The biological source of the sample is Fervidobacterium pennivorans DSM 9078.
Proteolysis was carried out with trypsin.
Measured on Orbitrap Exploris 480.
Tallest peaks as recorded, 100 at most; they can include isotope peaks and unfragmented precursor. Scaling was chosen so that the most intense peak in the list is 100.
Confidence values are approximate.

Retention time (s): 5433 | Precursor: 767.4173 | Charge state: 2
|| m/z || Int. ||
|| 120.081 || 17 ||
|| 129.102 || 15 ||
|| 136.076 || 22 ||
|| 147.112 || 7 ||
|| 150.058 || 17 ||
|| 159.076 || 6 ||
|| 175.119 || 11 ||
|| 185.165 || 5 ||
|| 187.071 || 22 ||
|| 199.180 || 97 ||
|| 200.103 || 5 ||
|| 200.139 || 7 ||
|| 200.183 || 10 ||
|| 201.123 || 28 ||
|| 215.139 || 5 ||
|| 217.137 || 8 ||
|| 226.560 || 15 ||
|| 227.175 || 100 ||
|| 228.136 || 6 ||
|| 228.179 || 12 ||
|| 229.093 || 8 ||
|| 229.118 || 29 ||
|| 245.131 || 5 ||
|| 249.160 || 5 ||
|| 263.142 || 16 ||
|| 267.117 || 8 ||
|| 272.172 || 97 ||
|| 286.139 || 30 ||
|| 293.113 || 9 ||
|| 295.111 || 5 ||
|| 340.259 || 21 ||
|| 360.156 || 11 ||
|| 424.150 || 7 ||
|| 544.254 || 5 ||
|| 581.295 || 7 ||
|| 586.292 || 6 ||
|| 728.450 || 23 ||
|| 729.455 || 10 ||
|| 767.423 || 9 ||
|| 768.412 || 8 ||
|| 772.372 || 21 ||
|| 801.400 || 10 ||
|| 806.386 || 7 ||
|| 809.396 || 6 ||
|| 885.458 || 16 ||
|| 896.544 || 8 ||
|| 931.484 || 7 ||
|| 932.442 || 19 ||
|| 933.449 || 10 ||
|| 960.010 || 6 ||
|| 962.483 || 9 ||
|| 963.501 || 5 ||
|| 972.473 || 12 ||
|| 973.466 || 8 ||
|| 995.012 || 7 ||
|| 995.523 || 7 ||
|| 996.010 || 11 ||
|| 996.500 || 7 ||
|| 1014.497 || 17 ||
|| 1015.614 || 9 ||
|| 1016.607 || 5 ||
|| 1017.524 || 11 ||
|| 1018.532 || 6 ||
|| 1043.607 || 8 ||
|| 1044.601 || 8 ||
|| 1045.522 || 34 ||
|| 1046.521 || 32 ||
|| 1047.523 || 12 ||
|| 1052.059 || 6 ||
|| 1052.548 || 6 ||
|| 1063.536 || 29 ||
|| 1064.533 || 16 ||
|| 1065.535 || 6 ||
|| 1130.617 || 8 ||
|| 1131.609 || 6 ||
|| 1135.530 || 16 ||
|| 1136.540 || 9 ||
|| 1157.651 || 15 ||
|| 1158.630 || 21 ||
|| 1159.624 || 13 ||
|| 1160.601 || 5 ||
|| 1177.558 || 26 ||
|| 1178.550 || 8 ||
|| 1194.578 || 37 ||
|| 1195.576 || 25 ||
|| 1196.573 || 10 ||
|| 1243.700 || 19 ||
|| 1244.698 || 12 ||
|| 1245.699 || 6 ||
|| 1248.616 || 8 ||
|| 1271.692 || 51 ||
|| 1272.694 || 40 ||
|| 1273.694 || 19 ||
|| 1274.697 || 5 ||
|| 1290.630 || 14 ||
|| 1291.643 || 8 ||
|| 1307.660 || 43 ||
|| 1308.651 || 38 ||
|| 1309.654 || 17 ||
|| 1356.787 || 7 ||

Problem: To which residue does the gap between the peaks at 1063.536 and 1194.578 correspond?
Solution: The match is methionine (M): gap 131.042, residue mass 131.040.

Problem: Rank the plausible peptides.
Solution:
- LLLMTRPAFGGNLM: 99%

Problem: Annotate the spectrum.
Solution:
227.175	b(2)
199.180	a(2)
1271.692	b(12)
1307.660	y(12)
1272.694	b(12) 13C
1194.578	y(11)
1045.522	y(10)-H2O
1046.521	y(10)-H2O 13C
1063.536	y(10)
1177.558	y(11)-NH3
1195.576	y(11) 13C
728.450	b(6)
340.259	b(3)
1273.694	b(12) 13C2
1243.700	a(12)
150.058	y(1)
120.081	imm. F
1064.533	y(10) 13C
263.142	y(2)
1157.651	b(11)
1290.630	y(12)-NH3
1244.698	a(12) 13C
1047.523	y(10)-H2O 13C2
228.179	b(2) 13C
360.156	y(3)-NH3
729.455	b(6) 13C
200.183	a(2) 13C
1196.573	y(11) 13C2
1015.614	a(9)
962.483	y(9)
1291.643	y(12)-NH3 13C
1043.607	b(9)
896.544	b(8)
229.093	internal GGN
200.139	internal NL-CO
806.386	y(8)
1065.535	y(10) 13C2
1245.699	a(12) 13C2
228.136	internal NL
245.131	y(2)-H2O
1274.697	b(12) 13C3
544.254	internal PAFGGN

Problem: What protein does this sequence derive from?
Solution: Electron transfer flavoprotein, alpha subunit (Ferpe_1162, H9UCL8), residues 129 to 142.

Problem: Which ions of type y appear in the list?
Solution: y1, y2, y8, y9, y10, y11 and y12.